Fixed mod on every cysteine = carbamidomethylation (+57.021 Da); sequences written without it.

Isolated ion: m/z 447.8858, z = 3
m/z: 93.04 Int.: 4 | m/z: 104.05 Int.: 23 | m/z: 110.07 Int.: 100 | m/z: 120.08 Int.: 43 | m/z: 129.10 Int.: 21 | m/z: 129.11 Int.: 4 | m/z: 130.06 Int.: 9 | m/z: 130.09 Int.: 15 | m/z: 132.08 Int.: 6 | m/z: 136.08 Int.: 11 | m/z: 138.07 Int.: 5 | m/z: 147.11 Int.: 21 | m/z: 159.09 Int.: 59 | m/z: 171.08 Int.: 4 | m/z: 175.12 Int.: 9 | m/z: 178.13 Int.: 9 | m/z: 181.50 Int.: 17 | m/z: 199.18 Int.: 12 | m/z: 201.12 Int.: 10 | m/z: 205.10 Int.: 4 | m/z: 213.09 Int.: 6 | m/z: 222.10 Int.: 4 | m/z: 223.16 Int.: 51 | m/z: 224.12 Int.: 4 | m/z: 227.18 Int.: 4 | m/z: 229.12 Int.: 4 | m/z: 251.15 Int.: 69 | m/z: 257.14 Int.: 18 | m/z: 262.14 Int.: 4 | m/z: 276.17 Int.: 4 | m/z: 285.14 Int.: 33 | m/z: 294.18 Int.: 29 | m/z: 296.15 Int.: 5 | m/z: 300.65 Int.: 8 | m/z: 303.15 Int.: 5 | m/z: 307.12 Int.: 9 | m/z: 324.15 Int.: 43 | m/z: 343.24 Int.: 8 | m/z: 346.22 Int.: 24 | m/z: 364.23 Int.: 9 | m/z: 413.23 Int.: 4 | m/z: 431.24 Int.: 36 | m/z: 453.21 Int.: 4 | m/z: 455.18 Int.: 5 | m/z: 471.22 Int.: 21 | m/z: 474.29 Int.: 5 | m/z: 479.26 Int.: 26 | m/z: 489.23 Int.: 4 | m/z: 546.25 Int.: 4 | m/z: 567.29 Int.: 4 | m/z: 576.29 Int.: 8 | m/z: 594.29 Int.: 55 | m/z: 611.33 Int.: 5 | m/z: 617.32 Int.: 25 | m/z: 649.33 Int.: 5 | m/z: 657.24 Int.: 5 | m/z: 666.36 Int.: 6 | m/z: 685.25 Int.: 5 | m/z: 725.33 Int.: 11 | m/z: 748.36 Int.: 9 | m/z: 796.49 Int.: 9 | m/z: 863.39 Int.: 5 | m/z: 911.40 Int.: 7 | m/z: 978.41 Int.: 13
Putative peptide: HLLDDMWHFK
Confidence in the match: confident, 99%
Other candidates: none found
Mods: none
Elemental formula: C63H88N16O15S
Calculated monoisotopic mass: 1340.6336 Da
Precursor error: +1.5 ppm
Matched intensity: 82%
Cleavages seen: 8 of 9
Stretches of unproven order: H1-L2
Peaks accounted for: {"104.05": "M immonium", "110.07": "H immonium", "120.08": "F immonium", "129.10": "y1-H2O", "130.09": "y1-NH3", "147.11": "y1", "159.09": "W immonium", "199.18": "int LL-CO", "201.12": "int LD-CO", "223.16": "a2", "227.18": "int LL", "229.12": "int LD", "251.15": "b2", "257.14": "int HF-CO", "285.14": "int HF", "294.18": "y2", "296.15": "int WH-CO", "300.65": "y4-NH3^2", "324.15": "int WH", "346.22": "b3-H2O", "364.23": "b3", "413.23": "y3-H2O", "431.24": "y3", "455.18": "int MWH", "471.22": "int WHF", "479.26": "b4", "576.29": "b5-H2O", "594.29": "b5", "617.32": "y4", "725.33": "b6", "748.36": "y5", "863.39": "y6", "911.40": "b7", "978.41": "y7"}

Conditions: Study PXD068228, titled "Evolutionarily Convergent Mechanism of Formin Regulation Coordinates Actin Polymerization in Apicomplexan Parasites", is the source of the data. Species: Toxoplasma gondii ME49. Experimental condition: strain: ME49; extract: in-gel tryptic digest. The protein sample was treated with trypsin for digestion. MS/MS acquired on Orbitrap Eclipse.